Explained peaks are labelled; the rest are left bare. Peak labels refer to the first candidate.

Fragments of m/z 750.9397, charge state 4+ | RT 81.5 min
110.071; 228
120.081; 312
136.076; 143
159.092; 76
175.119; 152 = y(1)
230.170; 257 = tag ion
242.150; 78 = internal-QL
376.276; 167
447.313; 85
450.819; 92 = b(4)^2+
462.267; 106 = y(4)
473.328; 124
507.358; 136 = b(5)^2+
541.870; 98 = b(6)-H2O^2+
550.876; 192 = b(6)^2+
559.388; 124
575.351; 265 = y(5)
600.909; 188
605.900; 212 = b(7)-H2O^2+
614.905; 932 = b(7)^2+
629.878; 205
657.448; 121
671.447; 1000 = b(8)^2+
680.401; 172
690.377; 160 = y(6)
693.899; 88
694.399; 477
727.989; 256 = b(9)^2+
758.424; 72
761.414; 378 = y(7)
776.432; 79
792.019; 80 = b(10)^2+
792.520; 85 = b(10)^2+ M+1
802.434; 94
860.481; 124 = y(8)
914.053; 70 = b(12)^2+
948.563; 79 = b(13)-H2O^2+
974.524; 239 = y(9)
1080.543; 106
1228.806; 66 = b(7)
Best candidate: (tmt)-K(tmt)IISLSQLLQEDSLNVADLSSLR, probability 0.99
Elemental formula: C126[13C]8H232N32[15N]2O42
Theoretical neutral mass: 2999.7272 Da
Precursor mass error: +0.8 ppm
Bonds covered: 15 of 22
Source protein: Proteasome activator complex subunit 2 (Psme2, P97372)
Taxon: Mus musculus
Observed mass: 2999.730 Da

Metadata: Organism of origin: Mus musculus. Conditions of this sample: strain: C57BL/6N; sex: male and female mixed in TMT set. The digestion used trypsin. Setup: Orbitrap Exploris 240, HCD.